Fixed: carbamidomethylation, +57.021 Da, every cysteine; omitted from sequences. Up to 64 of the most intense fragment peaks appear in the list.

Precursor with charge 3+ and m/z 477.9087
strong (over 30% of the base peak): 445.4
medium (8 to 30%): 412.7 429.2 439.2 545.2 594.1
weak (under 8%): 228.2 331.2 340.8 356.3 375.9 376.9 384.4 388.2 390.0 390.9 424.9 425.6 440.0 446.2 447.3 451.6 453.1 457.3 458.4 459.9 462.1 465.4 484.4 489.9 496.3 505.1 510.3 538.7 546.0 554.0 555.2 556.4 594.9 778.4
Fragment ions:
mz,ion
388.2,y4
555.2,y5 +S(ph)
384.4,y7(2+) +LV
484.4,b4
439.2,b7(2+) +T(ph)LV
457.3,y5-98
594.1,y10-18(2+)
412.7,y11-98(3+)
445.4,precursor-98(3+)
458.4,y5-98 isotope
Match: VKQKT(ph)LVS(ph)GGVR, 0.99
Formula: C55H104N18O22P2
Matched intensity: 65%
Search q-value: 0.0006
Observed mass: 1430.704 Da

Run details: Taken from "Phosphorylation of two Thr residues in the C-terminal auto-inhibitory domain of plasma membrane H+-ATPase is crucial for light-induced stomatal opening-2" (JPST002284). The sample derives from Arabidopsis thaliana. Guard cell protoplasts, TCA precipitation, urea lysis, reduction/alkylation, Lys-C/trypsin digestion, HAMMOC titania phosphopeptide enrichment, nanoLC C18 (80 min gradient), LTQ-Orbitrap DDA. Recorded for this sample: material: guard cell protoplasts; extract: phosphopeptide enrichment (HAMMOC titania). Digestion of the proteins employed trypsin. Spectra were acquired on LTQ Orbitrap. Expect fragment mass errors of up to 0.5 m/z.